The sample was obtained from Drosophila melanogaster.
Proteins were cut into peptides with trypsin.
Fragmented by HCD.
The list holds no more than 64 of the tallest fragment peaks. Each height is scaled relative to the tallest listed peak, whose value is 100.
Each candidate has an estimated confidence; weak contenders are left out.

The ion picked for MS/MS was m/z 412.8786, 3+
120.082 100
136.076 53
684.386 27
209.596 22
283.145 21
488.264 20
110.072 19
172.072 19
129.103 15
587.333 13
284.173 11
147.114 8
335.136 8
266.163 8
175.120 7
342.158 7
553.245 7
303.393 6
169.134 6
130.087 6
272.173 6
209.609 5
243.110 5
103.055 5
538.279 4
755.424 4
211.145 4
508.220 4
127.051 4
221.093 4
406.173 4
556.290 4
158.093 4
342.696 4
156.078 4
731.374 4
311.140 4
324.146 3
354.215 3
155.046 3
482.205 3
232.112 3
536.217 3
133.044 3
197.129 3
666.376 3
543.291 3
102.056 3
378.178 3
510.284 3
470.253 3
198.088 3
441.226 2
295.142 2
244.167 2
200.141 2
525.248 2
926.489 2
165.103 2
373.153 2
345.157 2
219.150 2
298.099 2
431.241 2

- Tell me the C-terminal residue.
  Lysine (K).

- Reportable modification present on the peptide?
  No reportable modification.

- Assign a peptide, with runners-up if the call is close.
  FYGNAPVGFHK
Confidence: near certain, 99%

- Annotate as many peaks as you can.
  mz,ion
110.072,imm H
120.082,imm F
129.103,y1-18
130.087,y1-17
136.076,imm Y
147.114,y1
169.134,internal PV-28
172.072,internal GN
197.129,internal PV
221.093,internal YG
243.110,internal GNA
266.163,y2-18
283.145,a2
284.173,y2
311.140,b2
335.136,internal YGN
342.158,internal GFH
342.696,y6(2+)
406.173,internal YGNA
431.241,y3
441.226,internal VGFH
470.253,y4-18
482.205,b4
488.264,y4
525.248,a5
536.217,b5-17
538.279,internal PVGFH
553.245,b5
587.333,y5
684.386,y6
755.424,y7
926.489,y9

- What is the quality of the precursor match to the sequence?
  Taking 412.8769 as the calculated m/z, the error equals +4.2 ppm.

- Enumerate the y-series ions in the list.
  y1, y2, y3, y4, y5, y6, y7 and y9.

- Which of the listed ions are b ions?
  b2, b4 and b5.